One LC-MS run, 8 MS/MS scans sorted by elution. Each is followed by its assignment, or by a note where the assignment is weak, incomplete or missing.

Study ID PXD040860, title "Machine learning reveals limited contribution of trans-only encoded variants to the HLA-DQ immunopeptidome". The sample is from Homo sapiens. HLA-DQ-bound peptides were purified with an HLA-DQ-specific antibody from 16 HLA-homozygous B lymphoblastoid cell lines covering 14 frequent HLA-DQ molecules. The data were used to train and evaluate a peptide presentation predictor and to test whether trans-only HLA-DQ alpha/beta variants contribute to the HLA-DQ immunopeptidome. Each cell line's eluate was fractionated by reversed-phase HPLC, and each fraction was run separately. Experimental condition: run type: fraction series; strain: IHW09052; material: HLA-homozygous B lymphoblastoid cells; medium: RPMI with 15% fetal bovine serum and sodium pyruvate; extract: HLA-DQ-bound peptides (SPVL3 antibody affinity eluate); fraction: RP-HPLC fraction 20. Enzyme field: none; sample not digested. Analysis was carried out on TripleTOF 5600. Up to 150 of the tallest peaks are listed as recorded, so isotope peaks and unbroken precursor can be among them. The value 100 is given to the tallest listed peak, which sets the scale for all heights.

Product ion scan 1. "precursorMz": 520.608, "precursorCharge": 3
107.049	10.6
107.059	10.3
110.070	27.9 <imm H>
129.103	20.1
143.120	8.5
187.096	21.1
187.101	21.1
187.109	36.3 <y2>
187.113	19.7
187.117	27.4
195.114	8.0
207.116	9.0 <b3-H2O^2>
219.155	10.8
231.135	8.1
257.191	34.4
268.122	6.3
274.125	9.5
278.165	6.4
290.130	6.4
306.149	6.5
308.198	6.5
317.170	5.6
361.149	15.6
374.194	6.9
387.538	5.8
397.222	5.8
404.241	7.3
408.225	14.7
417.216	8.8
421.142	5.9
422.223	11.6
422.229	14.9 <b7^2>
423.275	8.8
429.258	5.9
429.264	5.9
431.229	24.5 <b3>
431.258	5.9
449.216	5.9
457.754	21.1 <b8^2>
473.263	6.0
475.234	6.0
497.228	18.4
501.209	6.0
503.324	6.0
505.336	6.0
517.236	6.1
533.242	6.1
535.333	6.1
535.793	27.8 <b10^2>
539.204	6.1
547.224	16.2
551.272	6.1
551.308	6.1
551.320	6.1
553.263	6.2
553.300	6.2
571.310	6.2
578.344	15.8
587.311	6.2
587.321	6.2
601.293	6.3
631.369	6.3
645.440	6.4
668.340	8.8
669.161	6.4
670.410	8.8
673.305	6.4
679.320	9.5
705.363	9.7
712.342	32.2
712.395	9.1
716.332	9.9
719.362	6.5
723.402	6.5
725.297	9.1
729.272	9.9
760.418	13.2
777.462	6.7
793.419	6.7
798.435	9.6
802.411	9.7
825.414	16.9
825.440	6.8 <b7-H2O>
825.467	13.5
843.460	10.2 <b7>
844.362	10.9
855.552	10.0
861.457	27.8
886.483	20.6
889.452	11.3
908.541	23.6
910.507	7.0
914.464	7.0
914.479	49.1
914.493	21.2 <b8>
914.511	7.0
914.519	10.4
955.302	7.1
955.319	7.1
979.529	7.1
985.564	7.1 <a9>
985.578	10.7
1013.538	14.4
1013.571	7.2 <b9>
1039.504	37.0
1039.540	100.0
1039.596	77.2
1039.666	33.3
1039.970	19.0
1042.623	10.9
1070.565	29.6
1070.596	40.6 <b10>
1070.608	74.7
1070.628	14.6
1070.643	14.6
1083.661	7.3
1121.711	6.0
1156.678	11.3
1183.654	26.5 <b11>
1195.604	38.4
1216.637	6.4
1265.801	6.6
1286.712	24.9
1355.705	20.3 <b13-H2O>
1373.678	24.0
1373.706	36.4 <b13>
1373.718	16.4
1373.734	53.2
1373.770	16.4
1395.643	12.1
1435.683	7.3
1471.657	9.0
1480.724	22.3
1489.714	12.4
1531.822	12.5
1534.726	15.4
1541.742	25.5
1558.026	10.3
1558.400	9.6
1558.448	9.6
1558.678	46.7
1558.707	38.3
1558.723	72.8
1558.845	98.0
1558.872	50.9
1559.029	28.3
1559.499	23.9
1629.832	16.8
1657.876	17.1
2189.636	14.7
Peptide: RHHPTTLAVGICSPA
P(correct): 90%
Not ruled out: none in contention
Mods: none | Elemental formula: C67H110N22O19S | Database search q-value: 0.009 | Organism: Homo sapiens | Precursor neutral mass: 1558.802 Da

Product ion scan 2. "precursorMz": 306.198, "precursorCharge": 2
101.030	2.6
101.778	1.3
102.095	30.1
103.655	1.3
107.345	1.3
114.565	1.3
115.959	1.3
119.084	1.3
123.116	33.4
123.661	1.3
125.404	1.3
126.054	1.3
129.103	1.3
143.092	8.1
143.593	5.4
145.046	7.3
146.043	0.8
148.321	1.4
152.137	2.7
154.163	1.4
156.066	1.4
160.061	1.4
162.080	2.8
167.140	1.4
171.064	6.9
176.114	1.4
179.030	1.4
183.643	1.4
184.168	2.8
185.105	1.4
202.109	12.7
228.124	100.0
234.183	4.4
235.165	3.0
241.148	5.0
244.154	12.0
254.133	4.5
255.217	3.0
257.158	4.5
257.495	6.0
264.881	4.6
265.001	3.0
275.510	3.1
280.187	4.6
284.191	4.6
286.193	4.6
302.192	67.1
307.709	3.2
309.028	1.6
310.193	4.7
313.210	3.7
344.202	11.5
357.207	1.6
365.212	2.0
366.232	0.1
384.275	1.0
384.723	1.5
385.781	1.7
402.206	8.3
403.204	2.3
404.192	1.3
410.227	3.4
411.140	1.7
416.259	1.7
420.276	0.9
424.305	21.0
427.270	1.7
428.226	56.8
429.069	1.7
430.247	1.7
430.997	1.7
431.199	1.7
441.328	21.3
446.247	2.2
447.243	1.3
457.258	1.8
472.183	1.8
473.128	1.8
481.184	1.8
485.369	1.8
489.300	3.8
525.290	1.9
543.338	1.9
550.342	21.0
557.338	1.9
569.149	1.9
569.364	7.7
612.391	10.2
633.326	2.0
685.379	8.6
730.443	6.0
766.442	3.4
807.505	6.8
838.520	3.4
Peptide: no confident match
Precursor neutral mass: 610.381 Da

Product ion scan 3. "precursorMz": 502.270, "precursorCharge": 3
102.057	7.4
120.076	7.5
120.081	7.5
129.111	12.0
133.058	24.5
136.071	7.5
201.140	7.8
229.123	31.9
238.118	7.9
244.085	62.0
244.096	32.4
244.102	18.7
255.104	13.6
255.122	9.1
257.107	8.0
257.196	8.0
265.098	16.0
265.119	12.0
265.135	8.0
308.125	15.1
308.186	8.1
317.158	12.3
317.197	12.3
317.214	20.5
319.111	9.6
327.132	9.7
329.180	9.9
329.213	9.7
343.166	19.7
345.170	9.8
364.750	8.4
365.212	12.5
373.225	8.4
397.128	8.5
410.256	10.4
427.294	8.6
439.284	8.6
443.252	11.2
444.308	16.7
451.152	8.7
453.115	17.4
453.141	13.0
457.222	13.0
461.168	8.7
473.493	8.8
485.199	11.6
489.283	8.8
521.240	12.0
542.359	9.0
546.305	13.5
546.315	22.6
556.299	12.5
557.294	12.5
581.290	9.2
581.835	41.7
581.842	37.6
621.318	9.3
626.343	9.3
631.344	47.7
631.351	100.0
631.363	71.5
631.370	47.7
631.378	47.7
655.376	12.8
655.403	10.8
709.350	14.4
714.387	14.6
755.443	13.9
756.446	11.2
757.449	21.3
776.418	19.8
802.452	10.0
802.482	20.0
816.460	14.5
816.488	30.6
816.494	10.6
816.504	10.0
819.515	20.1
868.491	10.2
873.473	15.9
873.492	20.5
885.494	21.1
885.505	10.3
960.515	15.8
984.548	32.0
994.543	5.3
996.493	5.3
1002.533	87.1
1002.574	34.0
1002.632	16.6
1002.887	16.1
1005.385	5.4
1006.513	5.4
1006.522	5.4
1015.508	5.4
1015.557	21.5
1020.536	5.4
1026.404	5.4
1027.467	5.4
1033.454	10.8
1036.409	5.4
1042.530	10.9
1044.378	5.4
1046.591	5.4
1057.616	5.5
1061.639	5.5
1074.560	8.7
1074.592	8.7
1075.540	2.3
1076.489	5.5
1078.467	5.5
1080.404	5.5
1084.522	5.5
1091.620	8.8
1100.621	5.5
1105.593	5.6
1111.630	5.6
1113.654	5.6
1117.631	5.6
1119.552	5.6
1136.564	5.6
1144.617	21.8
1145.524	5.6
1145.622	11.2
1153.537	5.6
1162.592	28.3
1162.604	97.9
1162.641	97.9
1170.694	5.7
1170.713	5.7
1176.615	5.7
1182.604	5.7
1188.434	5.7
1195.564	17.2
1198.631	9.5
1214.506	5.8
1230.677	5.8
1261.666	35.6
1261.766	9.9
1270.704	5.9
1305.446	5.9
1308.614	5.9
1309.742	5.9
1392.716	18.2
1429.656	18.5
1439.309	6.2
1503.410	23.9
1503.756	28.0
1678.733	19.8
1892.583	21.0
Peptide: unknown
Precursor neutral mass: 1503.788 Da

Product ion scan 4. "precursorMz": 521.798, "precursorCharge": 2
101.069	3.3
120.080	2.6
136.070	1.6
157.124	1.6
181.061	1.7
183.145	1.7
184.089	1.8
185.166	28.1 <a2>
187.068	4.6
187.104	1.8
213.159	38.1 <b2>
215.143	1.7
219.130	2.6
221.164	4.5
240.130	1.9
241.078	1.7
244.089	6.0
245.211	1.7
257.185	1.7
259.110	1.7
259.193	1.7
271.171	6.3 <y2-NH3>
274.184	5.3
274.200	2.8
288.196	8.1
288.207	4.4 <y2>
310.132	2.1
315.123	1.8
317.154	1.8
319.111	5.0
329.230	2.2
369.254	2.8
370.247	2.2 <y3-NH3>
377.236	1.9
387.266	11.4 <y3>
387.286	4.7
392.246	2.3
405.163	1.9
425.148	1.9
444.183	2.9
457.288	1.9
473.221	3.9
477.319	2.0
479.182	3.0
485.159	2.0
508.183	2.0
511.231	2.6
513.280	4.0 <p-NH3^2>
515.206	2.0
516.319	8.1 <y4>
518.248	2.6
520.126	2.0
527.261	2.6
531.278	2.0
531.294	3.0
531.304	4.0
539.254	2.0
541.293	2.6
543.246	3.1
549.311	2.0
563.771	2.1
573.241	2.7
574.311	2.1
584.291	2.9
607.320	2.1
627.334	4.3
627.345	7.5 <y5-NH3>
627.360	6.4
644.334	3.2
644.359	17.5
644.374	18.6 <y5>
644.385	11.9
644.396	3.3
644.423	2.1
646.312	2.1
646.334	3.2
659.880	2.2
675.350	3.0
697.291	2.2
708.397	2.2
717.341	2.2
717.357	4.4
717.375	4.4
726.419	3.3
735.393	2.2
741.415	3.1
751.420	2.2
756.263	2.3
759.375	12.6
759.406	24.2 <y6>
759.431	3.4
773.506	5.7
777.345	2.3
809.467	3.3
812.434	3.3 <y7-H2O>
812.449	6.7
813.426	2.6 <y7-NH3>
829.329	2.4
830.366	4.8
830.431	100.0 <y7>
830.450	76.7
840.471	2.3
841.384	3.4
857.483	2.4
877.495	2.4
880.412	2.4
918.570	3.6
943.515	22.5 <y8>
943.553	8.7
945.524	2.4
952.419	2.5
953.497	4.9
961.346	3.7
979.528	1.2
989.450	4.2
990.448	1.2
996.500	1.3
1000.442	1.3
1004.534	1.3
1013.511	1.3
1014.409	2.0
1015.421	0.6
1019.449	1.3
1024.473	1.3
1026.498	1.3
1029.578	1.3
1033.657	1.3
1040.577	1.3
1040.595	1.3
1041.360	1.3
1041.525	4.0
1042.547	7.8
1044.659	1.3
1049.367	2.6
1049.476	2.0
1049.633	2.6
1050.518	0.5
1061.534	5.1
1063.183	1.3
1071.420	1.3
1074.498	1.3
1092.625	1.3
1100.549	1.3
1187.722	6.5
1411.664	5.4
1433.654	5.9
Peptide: VLADQEVRL
P(correct): 99%
Not ruled out: none in contention
Mods: none | Elemental formula: C45H79N13O15 | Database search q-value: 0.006 | Organism: Homo sapiens | Precursor neutral mass: 1041.581 Da

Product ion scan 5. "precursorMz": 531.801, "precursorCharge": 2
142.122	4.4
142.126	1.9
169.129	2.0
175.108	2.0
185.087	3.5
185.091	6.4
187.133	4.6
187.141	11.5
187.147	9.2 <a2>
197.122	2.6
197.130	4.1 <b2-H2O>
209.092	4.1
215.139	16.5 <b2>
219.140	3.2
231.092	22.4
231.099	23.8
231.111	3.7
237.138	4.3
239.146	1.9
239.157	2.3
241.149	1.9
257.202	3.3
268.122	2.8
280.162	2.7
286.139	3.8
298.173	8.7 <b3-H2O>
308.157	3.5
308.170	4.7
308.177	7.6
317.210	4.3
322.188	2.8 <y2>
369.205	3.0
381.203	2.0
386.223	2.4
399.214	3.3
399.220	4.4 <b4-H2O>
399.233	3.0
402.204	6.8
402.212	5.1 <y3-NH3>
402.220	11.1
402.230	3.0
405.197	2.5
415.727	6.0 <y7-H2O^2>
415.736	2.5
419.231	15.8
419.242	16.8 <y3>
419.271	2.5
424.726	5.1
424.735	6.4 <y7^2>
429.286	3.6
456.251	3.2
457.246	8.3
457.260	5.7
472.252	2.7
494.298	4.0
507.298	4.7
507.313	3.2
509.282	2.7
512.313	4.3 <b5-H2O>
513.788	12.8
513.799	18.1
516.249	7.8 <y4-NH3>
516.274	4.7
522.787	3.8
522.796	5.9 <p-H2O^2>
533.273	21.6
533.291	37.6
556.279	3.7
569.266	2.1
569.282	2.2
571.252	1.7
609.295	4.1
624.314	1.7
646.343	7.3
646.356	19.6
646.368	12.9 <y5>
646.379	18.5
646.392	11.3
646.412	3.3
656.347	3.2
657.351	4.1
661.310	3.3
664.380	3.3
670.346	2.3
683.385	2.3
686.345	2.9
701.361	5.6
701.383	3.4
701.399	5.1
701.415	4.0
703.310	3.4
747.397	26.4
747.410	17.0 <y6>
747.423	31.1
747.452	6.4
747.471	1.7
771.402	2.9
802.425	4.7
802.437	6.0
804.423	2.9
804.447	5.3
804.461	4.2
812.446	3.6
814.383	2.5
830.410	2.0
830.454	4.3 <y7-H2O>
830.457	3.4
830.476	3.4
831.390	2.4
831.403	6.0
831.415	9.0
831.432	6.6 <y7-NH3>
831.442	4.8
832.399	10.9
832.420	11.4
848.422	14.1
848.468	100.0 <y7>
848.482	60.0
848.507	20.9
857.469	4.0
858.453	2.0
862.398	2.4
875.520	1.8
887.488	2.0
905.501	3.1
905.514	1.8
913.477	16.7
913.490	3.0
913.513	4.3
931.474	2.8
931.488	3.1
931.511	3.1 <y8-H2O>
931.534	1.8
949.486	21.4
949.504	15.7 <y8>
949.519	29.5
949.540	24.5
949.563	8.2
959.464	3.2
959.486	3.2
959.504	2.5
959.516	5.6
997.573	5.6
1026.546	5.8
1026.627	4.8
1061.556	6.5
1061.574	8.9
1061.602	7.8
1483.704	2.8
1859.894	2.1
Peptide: ITTTINPRF
P(correct): 98%
Not ruled out: none in contention
Mods: none | Elemental formula: C48H79N13O14 | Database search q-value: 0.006 | Organism: Homo sapiens | Precursor neutral mass: 1061.587 Da

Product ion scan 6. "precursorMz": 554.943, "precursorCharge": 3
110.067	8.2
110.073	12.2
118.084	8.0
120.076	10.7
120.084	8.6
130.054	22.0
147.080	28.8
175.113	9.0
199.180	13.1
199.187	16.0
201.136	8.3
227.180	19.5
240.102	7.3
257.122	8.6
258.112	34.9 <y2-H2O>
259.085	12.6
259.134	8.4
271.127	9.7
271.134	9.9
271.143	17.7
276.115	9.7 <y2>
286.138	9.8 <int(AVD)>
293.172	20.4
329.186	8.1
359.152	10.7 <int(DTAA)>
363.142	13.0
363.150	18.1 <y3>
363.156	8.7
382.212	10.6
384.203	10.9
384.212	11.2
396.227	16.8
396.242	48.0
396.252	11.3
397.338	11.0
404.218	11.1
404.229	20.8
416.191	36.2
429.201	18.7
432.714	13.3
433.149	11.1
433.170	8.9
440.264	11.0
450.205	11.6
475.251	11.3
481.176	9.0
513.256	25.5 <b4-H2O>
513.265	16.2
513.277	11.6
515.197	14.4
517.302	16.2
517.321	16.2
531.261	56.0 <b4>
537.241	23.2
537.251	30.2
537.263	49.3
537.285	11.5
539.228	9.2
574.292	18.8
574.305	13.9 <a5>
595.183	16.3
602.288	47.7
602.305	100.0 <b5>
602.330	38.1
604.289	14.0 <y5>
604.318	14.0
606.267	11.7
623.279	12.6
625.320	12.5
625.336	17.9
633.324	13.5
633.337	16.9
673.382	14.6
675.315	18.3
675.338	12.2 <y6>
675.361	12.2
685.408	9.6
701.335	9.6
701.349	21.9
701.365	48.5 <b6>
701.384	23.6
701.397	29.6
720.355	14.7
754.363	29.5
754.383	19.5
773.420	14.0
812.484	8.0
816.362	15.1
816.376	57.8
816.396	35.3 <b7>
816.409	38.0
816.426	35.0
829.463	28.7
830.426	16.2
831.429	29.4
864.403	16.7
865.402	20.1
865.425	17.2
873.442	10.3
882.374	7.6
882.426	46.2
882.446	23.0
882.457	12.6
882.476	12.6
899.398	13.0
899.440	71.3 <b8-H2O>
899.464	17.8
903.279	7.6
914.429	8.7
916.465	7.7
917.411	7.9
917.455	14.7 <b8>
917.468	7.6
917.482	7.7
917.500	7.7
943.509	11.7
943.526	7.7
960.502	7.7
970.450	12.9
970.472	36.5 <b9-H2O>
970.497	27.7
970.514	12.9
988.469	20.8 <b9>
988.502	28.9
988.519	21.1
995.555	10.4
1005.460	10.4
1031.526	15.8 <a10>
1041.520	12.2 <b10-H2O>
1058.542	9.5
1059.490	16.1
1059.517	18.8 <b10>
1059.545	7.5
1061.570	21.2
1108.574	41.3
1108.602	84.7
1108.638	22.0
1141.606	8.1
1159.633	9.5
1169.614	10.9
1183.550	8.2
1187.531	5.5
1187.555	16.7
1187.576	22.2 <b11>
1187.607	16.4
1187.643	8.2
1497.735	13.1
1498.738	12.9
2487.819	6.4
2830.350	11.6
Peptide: RSWTAVDTAAQISEQ
P(correct): 99%
Not ruled out: none in contention
Mods: none | Elemental formula: C70H111N21O26 | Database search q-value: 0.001 | Organism: Homo sapiens | Precursor neutral mass: 1661.807 Da

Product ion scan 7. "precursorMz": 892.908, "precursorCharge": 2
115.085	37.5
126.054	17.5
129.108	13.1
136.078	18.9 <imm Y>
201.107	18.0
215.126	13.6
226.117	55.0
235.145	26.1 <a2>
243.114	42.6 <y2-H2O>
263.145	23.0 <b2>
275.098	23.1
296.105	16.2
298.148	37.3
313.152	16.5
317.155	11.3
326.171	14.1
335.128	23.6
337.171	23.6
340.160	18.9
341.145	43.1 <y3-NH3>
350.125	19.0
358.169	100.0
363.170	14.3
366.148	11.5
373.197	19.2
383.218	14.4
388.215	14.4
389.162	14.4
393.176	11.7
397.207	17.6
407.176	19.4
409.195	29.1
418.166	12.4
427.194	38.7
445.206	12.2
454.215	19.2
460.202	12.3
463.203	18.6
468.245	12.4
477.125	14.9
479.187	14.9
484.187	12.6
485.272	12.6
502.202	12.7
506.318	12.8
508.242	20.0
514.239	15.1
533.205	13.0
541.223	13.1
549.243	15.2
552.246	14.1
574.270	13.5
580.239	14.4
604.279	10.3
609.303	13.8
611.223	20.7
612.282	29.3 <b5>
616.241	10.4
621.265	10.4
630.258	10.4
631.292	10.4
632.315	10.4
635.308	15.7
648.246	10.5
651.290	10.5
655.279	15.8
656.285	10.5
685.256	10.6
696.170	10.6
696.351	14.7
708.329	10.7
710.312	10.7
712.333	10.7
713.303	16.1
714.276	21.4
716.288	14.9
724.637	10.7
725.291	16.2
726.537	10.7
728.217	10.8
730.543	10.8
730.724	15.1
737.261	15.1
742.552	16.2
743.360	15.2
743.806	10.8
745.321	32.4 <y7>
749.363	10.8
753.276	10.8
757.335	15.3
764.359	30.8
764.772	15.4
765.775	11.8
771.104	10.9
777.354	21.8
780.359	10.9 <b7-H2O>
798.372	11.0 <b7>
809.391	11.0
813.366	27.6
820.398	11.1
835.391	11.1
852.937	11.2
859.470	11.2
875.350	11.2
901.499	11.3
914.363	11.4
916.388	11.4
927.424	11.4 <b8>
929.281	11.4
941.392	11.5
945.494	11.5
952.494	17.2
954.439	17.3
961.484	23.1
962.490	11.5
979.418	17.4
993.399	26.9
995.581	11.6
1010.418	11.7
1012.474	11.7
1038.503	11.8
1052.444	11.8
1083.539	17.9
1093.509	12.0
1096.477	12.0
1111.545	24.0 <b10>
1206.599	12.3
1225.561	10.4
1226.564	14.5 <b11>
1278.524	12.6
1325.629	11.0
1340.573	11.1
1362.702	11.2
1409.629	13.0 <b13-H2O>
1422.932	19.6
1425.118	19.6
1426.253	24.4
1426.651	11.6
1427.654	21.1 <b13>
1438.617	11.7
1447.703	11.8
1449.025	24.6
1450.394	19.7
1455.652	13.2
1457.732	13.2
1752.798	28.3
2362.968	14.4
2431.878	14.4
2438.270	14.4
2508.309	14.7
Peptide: YVGYESVELADSNPQN
P(correct): 85%
Not ruled out: another sequence or form (15%)
Mods: none | Elemental formula: C77H113N19O30 | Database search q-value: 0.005 | Organism: Homo sapiens | Precursor neutral mass: 1783.801 Da

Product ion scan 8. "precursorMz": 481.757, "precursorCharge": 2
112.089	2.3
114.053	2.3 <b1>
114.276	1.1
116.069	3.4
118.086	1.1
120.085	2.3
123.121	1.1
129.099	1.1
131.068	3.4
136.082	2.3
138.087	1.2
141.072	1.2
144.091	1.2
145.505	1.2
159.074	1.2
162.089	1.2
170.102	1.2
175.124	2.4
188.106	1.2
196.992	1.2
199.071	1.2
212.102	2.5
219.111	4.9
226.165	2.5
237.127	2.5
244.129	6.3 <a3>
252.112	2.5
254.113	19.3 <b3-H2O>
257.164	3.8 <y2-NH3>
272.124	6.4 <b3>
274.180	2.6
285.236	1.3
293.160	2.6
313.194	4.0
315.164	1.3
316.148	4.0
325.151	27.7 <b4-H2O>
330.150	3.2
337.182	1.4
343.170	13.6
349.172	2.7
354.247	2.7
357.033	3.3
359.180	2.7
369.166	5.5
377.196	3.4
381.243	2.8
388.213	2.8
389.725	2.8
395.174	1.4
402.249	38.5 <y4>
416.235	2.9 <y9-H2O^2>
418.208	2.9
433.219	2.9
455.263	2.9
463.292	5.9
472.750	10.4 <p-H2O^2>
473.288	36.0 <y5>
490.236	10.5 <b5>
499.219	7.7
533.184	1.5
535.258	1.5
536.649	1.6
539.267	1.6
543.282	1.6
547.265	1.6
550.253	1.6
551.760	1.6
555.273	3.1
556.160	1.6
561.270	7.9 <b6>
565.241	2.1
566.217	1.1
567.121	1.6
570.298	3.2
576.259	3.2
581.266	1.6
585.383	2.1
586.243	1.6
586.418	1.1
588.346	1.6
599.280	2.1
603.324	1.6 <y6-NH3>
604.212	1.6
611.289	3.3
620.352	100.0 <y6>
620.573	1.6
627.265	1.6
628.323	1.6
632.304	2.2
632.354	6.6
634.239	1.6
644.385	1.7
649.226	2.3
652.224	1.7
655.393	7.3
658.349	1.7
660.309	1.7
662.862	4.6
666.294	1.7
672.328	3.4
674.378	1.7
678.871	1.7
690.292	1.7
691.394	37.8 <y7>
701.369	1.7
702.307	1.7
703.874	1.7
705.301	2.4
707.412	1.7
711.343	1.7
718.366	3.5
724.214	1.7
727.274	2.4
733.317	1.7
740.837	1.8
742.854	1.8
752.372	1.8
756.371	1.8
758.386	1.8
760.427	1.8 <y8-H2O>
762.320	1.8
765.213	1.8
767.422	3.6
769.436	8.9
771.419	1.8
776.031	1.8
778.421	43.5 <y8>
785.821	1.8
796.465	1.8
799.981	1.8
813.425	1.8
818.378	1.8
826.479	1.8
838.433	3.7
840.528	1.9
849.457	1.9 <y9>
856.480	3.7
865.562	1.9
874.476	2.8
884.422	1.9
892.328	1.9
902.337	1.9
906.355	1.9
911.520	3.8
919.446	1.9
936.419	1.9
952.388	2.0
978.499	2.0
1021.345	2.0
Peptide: (+42.01)-AASAFAGAVR
P(correct): 95%
Not ruled out: none in contention
Mods: acetylation on the N-terminus | Elemental formula: C42H67N13O13 | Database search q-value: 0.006 | Organism: Homo sapiens | Precursor neutral mass: 961.499 Da